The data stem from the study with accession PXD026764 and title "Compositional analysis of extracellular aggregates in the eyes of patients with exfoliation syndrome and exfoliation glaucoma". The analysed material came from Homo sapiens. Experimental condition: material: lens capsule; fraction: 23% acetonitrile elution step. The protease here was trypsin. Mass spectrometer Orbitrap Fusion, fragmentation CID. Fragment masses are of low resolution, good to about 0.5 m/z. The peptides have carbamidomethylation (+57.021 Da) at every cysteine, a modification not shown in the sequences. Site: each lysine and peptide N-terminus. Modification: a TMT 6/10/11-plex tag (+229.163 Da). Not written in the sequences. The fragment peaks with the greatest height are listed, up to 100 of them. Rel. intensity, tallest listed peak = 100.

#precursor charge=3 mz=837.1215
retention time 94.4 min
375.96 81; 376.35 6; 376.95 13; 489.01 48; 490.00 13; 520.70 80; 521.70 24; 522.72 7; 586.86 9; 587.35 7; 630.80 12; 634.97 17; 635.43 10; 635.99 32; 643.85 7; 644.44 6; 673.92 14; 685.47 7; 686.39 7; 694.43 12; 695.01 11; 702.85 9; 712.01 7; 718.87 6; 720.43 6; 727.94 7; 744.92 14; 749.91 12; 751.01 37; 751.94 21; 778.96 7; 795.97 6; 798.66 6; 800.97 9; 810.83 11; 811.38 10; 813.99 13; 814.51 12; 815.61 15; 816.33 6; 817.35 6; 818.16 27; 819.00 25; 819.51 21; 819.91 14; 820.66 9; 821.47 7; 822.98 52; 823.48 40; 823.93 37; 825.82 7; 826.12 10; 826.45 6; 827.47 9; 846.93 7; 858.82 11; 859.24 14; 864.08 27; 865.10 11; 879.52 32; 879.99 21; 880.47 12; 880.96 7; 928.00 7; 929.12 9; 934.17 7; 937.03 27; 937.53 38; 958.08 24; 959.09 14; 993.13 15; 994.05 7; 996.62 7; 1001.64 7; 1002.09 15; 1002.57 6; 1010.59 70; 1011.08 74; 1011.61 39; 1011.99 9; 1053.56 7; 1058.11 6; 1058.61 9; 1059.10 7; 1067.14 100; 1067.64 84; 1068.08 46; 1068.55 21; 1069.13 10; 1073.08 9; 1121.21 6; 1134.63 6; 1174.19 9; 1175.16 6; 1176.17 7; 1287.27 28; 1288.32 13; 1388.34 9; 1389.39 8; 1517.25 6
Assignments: 375.96: y1 | 489.01: y2 | 635.99: y3 | 751.01: y4 | 864.08: y5 | 993.13: y6 | 1121.21: y7 | 718.87: y10^2 | 826.12: y12^2 | 673.92: b4 | 744.92: b5 | 859.24: b6 | 958.08: b7 | 1073.08: b8 | 1174.19: b9 | 587.35: b9^2 | 1287.27: b10 | 1388.34: b11 | 694.43: b11^2 | 822.98: b13^2 | 879.52: b14^2 | 937.53: b15^2 | 1011.08: b16^2 | 1067.14: b17^2 | 634.97: b10-18^2 | 685.47: b11-18^2 | 813.99: b13-18^2 | 1001.64: b16-18^2 | 490.00: y2+i | 751.94: y4+i | 865.10: y5+i | 959.09: b7+i | 994.05: y6+i | 1175.16: b9+i | 1288.32: b10+i | 1389.39: b11+i
Proposed sequence: SDLEANVDTLTQEIDFLK
Match confidence: high, 90%
Mods: only the fixed ones | Chemical formula: C105[13C]8H183N23[15N]2O38 | Precursor error: +2.5 ppm | Matched intensity: 46% | Bonds covered: 14 of 17 | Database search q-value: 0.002 | Source protein: Keratin, type II cuticular Hb4 (KRT84, Q9NSB2) | Species: Homo sapiens | Precursor neutral mass: 2508.343 Da | Residues whose order the peaks leave open: S1-E4